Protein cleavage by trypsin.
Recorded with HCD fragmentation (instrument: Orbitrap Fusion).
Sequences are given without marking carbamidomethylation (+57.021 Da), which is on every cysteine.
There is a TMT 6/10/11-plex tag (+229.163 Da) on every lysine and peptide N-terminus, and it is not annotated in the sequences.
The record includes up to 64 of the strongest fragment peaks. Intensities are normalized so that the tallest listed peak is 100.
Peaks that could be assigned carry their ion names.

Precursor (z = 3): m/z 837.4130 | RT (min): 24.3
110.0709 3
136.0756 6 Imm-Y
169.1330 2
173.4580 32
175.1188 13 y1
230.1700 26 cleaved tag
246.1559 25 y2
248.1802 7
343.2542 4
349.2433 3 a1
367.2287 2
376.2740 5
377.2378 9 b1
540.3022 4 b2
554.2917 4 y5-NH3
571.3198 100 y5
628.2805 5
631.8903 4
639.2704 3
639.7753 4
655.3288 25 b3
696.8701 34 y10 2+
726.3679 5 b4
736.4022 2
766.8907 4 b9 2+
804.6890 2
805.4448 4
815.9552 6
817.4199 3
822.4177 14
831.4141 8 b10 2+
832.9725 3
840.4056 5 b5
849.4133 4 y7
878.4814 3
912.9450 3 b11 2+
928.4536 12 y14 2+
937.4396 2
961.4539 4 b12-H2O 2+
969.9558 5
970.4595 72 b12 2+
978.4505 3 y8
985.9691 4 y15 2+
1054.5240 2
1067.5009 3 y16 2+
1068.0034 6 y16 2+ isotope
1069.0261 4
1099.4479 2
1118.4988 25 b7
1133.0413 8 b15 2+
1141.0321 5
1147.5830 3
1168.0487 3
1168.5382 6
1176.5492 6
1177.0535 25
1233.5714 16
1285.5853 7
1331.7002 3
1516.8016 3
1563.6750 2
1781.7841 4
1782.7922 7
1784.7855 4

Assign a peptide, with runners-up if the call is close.
FYDANYDGKEYDPVEAR (almost certain, 99%)

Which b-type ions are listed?
b1, b2, b3, b4, b5, b7, b9, b10, b11, b12 and b15.

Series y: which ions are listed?
y1, y2, y5, y7, y8, y10, y14, y15 and y16.

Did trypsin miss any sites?
The chain stayed uncut after K9, which makes 1.

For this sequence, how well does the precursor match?
By calculation the m/z is 837.4128, which means an error of +0.2 ppm.